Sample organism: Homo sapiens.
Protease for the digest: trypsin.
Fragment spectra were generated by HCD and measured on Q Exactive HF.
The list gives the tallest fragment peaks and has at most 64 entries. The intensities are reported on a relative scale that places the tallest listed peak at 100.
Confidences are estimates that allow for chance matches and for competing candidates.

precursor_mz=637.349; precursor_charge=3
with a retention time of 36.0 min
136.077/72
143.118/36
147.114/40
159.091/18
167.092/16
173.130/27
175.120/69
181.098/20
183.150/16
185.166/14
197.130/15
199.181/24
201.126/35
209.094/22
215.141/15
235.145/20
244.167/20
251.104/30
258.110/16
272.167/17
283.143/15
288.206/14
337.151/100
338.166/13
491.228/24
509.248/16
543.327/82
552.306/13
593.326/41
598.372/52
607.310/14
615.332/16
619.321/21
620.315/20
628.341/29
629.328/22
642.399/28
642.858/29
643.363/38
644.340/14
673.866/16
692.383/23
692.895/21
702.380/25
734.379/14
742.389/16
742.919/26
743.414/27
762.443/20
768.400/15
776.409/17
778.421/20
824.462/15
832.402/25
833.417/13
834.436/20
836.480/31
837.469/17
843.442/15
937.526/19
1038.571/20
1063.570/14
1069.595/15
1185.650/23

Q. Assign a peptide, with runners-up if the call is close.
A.
- EPQATVVFTTH[Carbamidomethyl]VPTLGR: 0.90

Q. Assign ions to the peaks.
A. y1 = 175.12, b2-H2O = 209.09, y5++ = 272.17, b3-H2O = 337.15, y5 = 543.33, y10++ = 593.33, y6 = 642.40, y11++ = 642.86, y11++ iso1 = 643.36, y13++ = 742.92, y7 = 836.48, y8 = 937.53, y9 = 1038.57, y10 = 1185.65

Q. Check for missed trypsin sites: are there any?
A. No.

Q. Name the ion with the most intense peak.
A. The ion b3-H2O gives the peak at m/z 337.151; it corresponds to the first 3 residues (EPQ), charge 1+ after loss of water.

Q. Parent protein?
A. Laminin subunit alpha-5 (LAMA5, O15230), residues 1282 to 1298.

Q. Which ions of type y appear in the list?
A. y1, y5, y6, y7, y8, y9, y10, y11 and y13.